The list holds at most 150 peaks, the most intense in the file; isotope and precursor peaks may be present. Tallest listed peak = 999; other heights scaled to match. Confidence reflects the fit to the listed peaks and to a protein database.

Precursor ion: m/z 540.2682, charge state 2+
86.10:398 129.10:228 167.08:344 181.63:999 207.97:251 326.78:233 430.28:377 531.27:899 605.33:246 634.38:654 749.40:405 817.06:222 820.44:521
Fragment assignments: y4 (430.28); y6 (634.38); y7 (749.40); y8 (820.44); immonium L/I (86.10)
Candidates, best first:
- QMADGFAAIR, probability 0.90
Formula: C46H74N14O14S | Theoretical neutral mass: 1078.5230 Da | Intensity explained: 41% | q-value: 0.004 | Neutral mass: 1078.522 Da

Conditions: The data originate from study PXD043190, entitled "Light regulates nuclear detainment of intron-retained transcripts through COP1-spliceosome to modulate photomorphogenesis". Derived from Arabidopsis thaliana. Experimental condition: genotype: DCS3 overexpression (HA tag); treatment: immunoprecipitation bait DCS3 (HA tag). Cleaved with trypsin. The peptide ions were fragmented by HCD; the mass spectrometer was Orbitrap Fusion.